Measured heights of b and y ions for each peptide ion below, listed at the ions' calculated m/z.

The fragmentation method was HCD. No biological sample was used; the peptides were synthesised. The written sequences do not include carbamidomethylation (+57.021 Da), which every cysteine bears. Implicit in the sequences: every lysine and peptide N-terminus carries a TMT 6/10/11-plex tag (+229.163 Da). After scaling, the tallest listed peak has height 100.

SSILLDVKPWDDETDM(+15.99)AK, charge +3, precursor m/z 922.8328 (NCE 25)
(376.28 23) "y1+"
(517.32 15) "b3+"
(594.35 31) "y3+"
(657.92 100) "b8++"
(726.83 8) "y10++"
(743.49 8) "b5+"
(799.49 8) "b10++"
(857.00 77) "b11++"
(858.51 77) "b6+"
(905.46 15) "y11++"
(914.52 85) "b12++"
(939.47 23) "y6+"
(954.99 69) "y12++"
(957.58 8) "b7+"
(979.04 8) "b13++"
(1012.51 8) "y13++"
(1054.49 31) "y7+"
(1087.08 46) "b15++"
(1125.59 15) "y15++"
(1225.65 8) "y17++"
(1452.65 23) "y10+"

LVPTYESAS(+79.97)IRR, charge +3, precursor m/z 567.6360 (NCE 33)
(166.11 7) "y2++"
(175.12 52) "y1+"
(222.66 32) "y3++"
(306.15 3) "y4++"
(331.22 4) "y2+"
(343.25 30) "b1+"
(385.19 3) "y6++"
(442.32 100) "b2+"
(640.42 66) "b4+"
(682.34 2) "y5+"
(769.37 3) "y6+"
(803.49 20) "b5+"
(898.41 2) "y7+"
(932.53 17) "b6+"
(1019.56 2) "b7+"

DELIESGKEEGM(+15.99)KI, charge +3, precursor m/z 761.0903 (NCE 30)
(345.20 100) "b1+"
(726.91 100) "y9++"
(730.41 100) "b9++"
(794.93 100) "b10++"

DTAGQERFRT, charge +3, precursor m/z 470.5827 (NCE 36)
(120.07 10) "y1+"
(276.17 6) "y2+"
(345.20 79) "b1+"
(423.24 25) "y3+"
(446.24 100) "b2+"
(482.75 86) "y8++"
(494.26 18) "b7++"
(517.28 56) "b3+"
(533.28 89) "y9++"
(567.79 18) "b8++"
(574.30 50) "b4+"
(702.36 20) "b5+"
(831.40 11) "b6+"

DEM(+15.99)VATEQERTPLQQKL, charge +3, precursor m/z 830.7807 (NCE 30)
(132.10 4) "y1+"
(345.20 100) "b1+"
(373.24 4) "y4++"
(474.24 56) "b2+"
(478.31 25) "y6++"
(489.36 33) "y2+"
(528.83 15) "y7++"
(606.88 85) "y8++"
(617.42 27) "y3+"
(621.28 15) "b3+"
(717.84 18) "b10++"
(720.34 18) "b4+"
(735.44 75) "y10++"
(745.48 24) "y4+"
(768.36 13) "b11++"
(791.38 18) "b5+"
(799.96 49) "y11++"
(850.48 24) "y12++"
(858.56 5) "y5+"
(886.00 40) "y13++"
(892.43 7) "b6+"
(935.53 22) "y14++"
(937.46 5) "b14++"
(955.61 65) "y6+"
(1009.05 11) "y15++"
(1021.47 15) "b7+"
(1056.66 22) "y7+"
(1073.57 16) "y16++"
(1149.53 5) "b8+"
(1278.57 5) "b9+"

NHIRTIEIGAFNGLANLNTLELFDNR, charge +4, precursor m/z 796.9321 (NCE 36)
(175.12 33) "y1+"
(289.16 48) "y2+"
(404.19 8) "y3+"
(547.32 9) "b7++"
(551.26 18) "y4+"
(551.64 24) "b13+++"
(603.86 9) "b8++"
(632.37 18) "b9++"
(664.34 30) "y5+"
(667.89 48) "b10++"
(688.72 8) "b17+++"
(741.42 24) "b11++"
(760.42 8) "b19+++"
(793.38 32) "y6+"
(798.45 91) "b12++"
(826.96 100) "b13++"
(883.50 33) "b14++"
(906.47 21) "y7+"
(919.02 17) "b15++"
(976.04 27) "b16++"
(1007.52 24) "y8+"
(1121.56 35) "y9+"

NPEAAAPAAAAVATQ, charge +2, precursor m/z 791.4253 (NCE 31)
(147.08 20) "y1+"
(248.12 28) "y2+"
(319.16 7) "y3+"
(344.21 8) "b1+"
(418.23 2) "y4+"
(570.31 3) "b3+"
(641.35 8) "b4+"
(712.38 22) "b5+"
(783.42 100) "b6+"
(799.43 1) "y9+"
(951.51 9) "b8+"
(1022.55 10) "b9+"
(1093.58 11) "b10+"
(1164.62 19) "b11+"
(1263.69 14) "b12+"
(1334.73 7) "b13+"

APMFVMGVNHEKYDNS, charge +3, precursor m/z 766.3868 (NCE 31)
(301.21 83) "b1+"
(398.26 4) "b2+"
(529.30 29) "b3+"
(561.27 64) "y7++"
(618.30 53) "y8++"
(657.34 32) "b10++"
(667.83 11) "y9++"
(676.37 80) "b4+"
(696.34 25) "y10++"
(721.86 41) "b11++"
(761.86 16) "y11++"
(775.44 100) "b5+"
(855.44 57) "y5+"
(884.93 5) "y13++"
(900.49 7) "b12++"
(906.48 25) "b6+"
(950.45 4) "y14++"
(963.50 63) "b7+"
(984.48 51) "y6+"
(998.98 34) "y15++"
(1062.57 29) "b8+"
(1121.54 30) "y7+"
(1176.61 29) "b9+"
(1235.59 26) "y8+"
(1391.68 12) "y10+"
(1522.72 4) "y11+"

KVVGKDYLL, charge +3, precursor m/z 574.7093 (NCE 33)
(132.10 8) "y1+"
(245.19 17) "y2+"
(294.22 75) "b1++"
(343.75 100) "b2++"
(393.29 92) "b3++"
(657.94 17) "b6++"
(739.47 17) "b7++"
(796.01 8) "b8++"
(937.56 25) "y6+"
(1036.62 17) "y7+"